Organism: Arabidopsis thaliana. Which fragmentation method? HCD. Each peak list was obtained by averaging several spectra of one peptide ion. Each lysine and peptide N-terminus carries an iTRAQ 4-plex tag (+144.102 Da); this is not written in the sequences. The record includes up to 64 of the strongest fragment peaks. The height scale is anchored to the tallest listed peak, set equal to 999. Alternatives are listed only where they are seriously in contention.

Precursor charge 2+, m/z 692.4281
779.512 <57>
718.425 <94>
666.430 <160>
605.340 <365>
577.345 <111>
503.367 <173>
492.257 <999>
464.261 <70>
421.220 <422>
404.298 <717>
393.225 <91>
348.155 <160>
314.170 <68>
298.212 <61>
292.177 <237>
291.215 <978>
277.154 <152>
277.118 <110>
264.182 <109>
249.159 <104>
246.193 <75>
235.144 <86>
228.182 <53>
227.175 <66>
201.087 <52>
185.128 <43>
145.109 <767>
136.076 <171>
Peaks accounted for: 492.26 (b3), 291.22 (y1), 145.11 (intact tag), 404.30 (y2), 421.22 (b2), 605.34 (b4), 292.18 (b1), 503.37 (y3), 136.08 (immonium Y), 666.43 (y4), 277.15 (int(IY)), 577.35 (a4), 264.18 (a1), 249.16 (int(IY-CO)), 718.43 (b5), 393.23 (a2), 464.26 (a3), 314.17 (int(EAI)), 227.18 (int(II)), 298.21 (int(AII)), 779.51 (y5), 201.09 (int(EA)), 185.13 (int(AI))
Proposed sequence: FEAIIYVLK
Confidence in the match: 99%
Mods: only the fixed ones; Matched intensity: 93%; Cleavages seen: 8 of 8; Organism: Arabidopsis thaliana